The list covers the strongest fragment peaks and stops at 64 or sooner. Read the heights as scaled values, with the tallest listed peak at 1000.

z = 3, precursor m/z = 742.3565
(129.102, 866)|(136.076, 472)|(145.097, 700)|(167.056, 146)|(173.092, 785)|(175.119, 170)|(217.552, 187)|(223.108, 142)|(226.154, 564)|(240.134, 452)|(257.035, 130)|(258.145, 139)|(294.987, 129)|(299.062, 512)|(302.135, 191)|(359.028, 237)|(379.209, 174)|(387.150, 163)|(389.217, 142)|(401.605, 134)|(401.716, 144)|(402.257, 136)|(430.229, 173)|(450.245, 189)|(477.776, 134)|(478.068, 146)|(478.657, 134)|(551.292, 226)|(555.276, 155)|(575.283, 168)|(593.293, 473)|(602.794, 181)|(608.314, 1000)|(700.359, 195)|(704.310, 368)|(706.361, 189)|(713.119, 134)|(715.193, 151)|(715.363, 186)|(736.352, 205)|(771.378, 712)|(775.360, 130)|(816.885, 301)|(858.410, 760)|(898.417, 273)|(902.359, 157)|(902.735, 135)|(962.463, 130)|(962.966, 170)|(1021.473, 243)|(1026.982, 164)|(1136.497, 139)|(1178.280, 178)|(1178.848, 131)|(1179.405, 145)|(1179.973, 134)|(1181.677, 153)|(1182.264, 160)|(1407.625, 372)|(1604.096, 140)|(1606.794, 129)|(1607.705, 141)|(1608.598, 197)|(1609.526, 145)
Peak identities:
ion	m/z
y6	608.314
b2	173.092
y8	858.410
y7	771.378
a2	145.097
int(PK)	226.154
b5	593.293
Imm-Y	136.076
int(EK-H2O)	240.134
y13	1407.625
y13 2+	704.310
y15 2+	816.885
y16 2+	898.417
y9	1021.473
y5	551.292
prec-H2O 3+	736.352
b3	302.135
y4	450.245
b11 2+	602.794
y3	379.209
b4	430.229
y1	175.119
y17 2+ iso1	962.966
b5-H2O	575.283
y18 2+	1026.982
int(PSSD)	387.150
int(KYP)	389.217
int(EK)	258.145
y10	1136.497
y17 2+	962.463
Plausible peptides:
#1 TAEKYPKPSSDYSYGTAGFR - 0.99
PTMs: none
Mass error: +1.8 ppm
Intensity explained: 62%
Bonds covered: 14 of 19
Precursor neutral mass: 2224.048 Da
Residues the ladder does not order: T1-A2, P6-K7, P8-S10, G18-F19

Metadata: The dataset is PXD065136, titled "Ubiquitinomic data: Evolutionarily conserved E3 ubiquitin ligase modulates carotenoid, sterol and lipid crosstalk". Sampled organism(s): Phaffia rhodozyma. Sample conditions: strain: CBS 6938; genotype: wild type; material: cells; time: 12 h culture; extract: K-ε-GG ubiquitin remnant peptide enrichment. Enzyme used for proteolysis: trypsin. The measurements used Q Exactive HF-X as the mass spectrometer and HCD for fragmentation.